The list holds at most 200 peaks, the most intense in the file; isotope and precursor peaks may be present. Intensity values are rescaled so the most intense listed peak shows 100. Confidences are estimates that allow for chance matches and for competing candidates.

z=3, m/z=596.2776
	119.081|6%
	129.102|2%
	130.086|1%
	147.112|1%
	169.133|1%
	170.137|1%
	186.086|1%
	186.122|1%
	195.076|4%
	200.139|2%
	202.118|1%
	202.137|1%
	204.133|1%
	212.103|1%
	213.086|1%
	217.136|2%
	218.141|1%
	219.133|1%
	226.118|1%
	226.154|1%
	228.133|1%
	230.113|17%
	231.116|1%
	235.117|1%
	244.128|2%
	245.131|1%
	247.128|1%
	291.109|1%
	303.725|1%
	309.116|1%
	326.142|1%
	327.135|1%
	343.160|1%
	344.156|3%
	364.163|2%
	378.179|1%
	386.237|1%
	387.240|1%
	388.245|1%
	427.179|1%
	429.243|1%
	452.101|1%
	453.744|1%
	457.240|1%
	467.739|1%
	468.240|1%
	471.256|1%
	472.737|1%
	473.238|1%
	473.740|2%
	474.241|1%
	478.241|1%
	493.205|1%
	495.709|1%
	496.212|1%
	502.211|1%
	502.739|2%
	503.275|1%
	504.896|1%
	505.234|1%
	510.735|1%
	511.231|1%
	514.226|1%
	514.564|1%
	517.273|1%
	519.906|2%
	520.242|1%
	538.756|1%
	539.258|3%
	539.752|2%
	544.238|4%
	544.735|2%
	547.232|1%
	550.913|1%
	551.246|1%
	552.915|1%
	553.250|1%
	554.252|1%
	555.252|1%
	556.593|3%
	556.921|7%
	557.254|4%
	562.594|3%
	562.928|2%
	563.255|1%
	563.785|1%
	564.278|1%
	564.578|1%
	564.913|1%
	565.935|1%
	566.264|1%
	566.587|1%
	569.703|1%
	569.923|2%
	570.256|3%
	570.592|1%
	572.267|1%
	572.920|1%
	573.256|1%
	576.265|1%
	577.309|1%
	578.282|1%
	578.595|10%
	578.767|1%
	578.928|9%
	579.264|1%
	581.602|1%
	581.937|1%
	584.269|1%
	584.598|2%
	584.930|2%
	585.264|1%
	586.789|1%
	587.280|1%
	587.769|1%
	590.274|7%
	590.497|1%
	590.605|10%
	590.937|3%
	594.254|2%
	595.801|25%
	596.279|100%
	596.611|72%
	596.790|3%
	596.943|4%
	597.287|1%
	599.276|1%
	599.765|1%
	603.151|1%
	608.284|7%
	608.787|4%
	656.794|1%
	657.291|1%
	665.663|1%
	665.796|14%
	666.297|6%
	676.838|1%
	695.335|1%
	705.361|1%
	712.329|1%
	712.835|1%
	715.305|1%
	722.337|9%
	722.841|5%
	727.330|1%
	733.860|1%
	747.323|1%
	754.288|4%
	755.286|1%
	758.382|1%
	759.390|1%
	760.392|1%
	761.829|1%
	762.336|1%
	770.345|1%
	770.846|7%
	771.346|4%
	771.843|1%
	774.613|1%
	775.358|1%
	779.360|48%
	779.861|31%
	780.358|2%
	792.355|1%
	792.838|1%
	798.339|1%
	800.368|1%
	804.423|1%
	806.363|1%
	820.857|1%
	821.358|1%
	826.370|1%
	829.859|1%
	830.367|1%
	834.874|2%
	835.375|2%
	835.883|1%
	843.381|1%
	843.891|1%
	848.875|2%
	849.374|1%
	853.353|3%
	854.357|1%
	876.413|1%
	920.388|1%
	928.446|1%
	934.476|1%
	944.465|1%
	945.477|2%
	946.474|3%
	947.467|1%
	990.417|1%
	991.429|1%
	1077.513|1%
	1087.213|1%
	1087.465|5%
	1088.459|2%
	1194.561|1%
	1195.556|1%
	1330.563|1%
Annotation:
- 596.279: precursor 3+
- 596.611: precursor 3+ isotope
- 779.360: y(13) 2+
- 779.861: y(13) 2+ isotope
- 230.113: b(2)
- 665.796: y(11) 2+
- 590.605: precursor-NH3 3+
- 722.337: y(12) 2+
- 608.284: y(10) 2+
- 590.274: precursor-H2O 3+
- 770.846: y(13)-NH3 2+
- 666.297: y(11) 2+ isotope
- 722.841: y(12) 2+ isotope
- 1087.465: y(9)
- 596.943: precursor 3+ 2nd isotope
- 544.238: y(9) 2+
- 754.288: y(6)
- 771.346: y(13)-NH3 2+ isotope
- 608.787: y(10) 2+ isotope
- 344.156: b(3)
- 590.937: precursor-NH3 3+ isotope
- 562.594: y(14) 3+
- 853.353: y(7)
- 562.928: y(14) 3+ isotope
- 129.102: y(1)-H2O
- 519.906: y(13) 3+
- 1088.459: y(9) isotope
- 834.874: y(14)-NH3 2+
- 780.358: y(13) 2+ 2nd isotope
- 364.163: y(3)
- 244.128: internal DK
- 835.375: y(14)-NH3 2+ isotope
- 544.735: y(9) 2+ isotope
- 200.139: internal NI-CO
- 594.254: y(5)
- 212.103: b(2)-H2O
- 520.242: y(13) 3+ isotope
- 343.160: internal NID
- 147.112: y(1)
- 228.133: internal NI
- 572.267: b(5)
- 457.240: b(4)
- 202.118: a(2)
- 755.286: y(6) isotope
- 467.739: b(8) 2+
- 231.116: b(2) isotope
- 990.417: y(8)
- 712.329: b(12) 2+
- 204.133: y(2)
- 427.179: y(7) 2+
- 843.381: y(14) 2+
- 326.142: b(3)-H2O
- 495.709: y(8) 2+
- 821.358: b(14) 2+ isotope
- 792.355: b(13) 2+
- 213.086: b(2)-NH3
- 820.857: b(14) 2+
- 429.243: a(4)
- 934.476: b(8)
- 496.212: y(8) 2+ isotope
- 712.835: b(12) 2+ isotope
- 493.205: y(4)
- 468.240: b(8) 2+ isotope
- 991.429: y(8) isotope
- 657.291: y(11)-H2O 2+ isotope
- 478.241: internal DKPH
- 854.357: y(7) isotope
- 130.086: y(1)-NH3
- 771.843: y(13)-NH3 2+ 2nd isotope
- 599.276: y(10)-H2O 2+
- 517.273: b(9) 2+
- 186.122: y(2)-H2O
- 656.794: y(11)-H2O 2+
- 554.252: b(5)-H2O
- 835.883: y(14)-NH3 2+ 2nd isotope
- 471.256: internal NIDK
- 226.154: internal KP
- 599.765: y(10)-NH3 2+
- 235.117: internal PH
What it could be:
1) TQNIDKPHVC(+57.02)TEC(+57.02)GK	confident, 99%
PTMs: carbamidomethylation on C10 and carbamidomethylation on C13
Chemical formula: C72H119N23O26S2
Mass error: -1.6 ppm
Matched intensity: 74%
Bond coverage: 14 of 14
Order taken from the database: none

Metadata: Sample conditions: run type: standard. Precursor fragmentation: HCD. Sample: chemically synthesised peptides.